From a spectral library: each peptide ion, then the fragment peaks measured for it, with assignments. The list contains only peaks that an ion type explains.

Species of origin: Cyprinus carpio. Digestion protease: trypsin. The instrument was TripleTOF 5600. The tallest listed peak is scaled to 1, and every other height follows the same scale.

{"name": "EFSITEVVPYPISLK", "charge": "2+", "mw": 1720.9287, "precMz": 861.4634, "peaks": [[249.1227, 0.158, "a2"], [347.2297, 0.163, "y3"], [360.1952, 0.111, "VPY internal"], [557.3647, 0.368, "y5"], [560.2643, 0.108, "b5-H2O"], [817.4768, 1.000, "y7"], [916.5577, 0.485, "y8"], [1015.6219, 0.274, "y9"], [1144.6681, 0.108, "y10"], [1245.6934, 0.376, "y11"], [1358.8077, 0.105, "y12"], [1445.8027, 0.105, "y13"]]}
How sure: 90%

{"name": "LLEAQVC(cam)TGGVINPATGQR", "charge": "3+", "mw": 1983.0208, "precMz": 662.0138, "peaks": [[228.1357, 0.105, "QV internal"], [315.1735, 0.209, "y6(2+)"], [360.1985, 0.177, "y3"], [461.2505, 0.248, "y4"], [478.2751, 0.107, "y9(2+)"], [532.2847, 0.206, "y5"], [555.3203, 0.137, "b5"], [629.3361, 1.000, "y6"], [654.3901, 0.120, "b6"], [726.3400, 0.137, "y7-NH3"], [743.3751, 0.855, "y7"], [856.4545, 0.392, "y8"], [1029.5046, 0.210, "b10"], [1128.5773, 0.347, "b11"]]}
How sure: 99%

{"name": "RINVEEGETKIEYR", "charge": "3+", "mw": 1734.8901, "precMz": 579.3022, "peaks": [[102.0546, 0.346, "imm E"], [175.1178, 0.462, "y1"], [338.1881, 0.387, "y2"], [367.2085, 0.227, "b3-NH3"], [384.2357, 0.367, "b3"], [455.3087, 0.311, "a4"], [467.2251, 0.639, "y3"], [483.3063, 0.706, "b4"], [612.3468, 0.471, "b5"], [708.3994, 0.493, "y5"], [741.3828, 0.849, "b6"], [798.4256, 0.391, "b7"], [809.4568, 0.786, "y6"], [927.4476, 1.000, "b8"], [938.5117, 0.235, "y7"], [1010.4932, 0.227, "b9-H2O"], [1028.5060, 0.463, "b9"], [1253.5977, 0.151, "y10"]]}
How sure: 99%

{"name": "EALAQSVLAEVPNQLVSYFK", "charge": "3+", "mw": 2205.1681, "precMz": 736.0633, "peaks": [[120.0813, 0.056, "imm F"], [136.0771, 0.053, "imm Y"], [147.1114, 0.053, "y1"], [173.0910, 0.056, "a2"], [216.0974, 0.053, "QS internal"], [243.1076, 0.109, "NQ internal"], [314.1721, 0.106, "b3"], [496.2359, 0.080, "b5-NH3"], [544.2794, 0.221, "y4"], [548.2960, 0.109, "y9(2+)"], [552.3181, 0.109, "PNQLV internal"], [597.8373, 0.109, "y10(2+)"], [643.3339, 0.165, "y5"], [699.3713, 0.091, "b7"], [756.4292, 0.136, "y6"], [795.4150, 0.080, "b8-NH3"], [867.4670, 0.084, "y7-NH3"], [883.4966, 0.137, "b9"], [884.4864, 0.192, "y7"], [998.5400, 0.053, "y8"], [1095.5829, 1.000, "y9"]]}
How sure: 99%